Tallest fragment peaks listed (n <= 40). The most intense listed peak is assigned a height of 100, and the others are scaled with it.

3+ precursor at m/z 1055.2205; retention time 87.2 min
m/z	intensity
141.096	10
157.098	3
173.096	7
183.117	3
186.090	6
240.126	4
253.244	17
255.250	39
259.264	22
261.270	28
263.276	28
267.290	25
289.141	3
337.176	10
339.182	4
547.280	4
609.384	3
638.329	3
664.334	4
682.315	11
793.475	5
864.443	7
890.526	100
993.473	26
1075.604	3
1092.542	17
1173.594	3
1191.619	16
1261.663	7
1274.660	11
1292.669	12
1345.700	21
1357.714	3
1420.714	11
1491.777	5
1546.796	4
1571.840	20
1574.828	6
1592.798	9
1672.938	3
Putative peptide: (tmtpro)-DATSGQEVVTAGATPAAAGEGQPPSTGK(tmtpro)
How sure: 0.90
Molecular formula: C121[13C]14H221N33[15N]4O49
Calculated mass: 3162.6290 Da
Mass error: +3.4 ppm
Explained intensity: 54%
Bonds covered: 13 of 27
Precursor neutral mass: 3162.640 Da
Explained peaks: 609.384 -> y3, 793.475 -> y5, 890.526 -> y6, 1075.604 -> y8, 1261.663 -> y10, 1571.840 -> y14, 864.443 -> b6, 993.473 -> b7, 1092.542 -> b8, 1191.619 -> b9, 1292.669 -> b10, 1420.714 -> b12, 1491.777 -> b13, 1592.798 -> b14, 1173.594 -> b9-H2O, 1274.660 -> b10-H2O, 1345.700 -> b11-H2O, 1574.828 -> b14-H2O

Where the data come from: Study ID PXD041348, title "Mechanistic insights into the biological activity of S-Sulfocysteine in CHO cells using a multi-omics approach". In terms of species, the sample is from Cricetulus griseus. The proteins underwent trypsin digestion. Run on timsTOF Pro.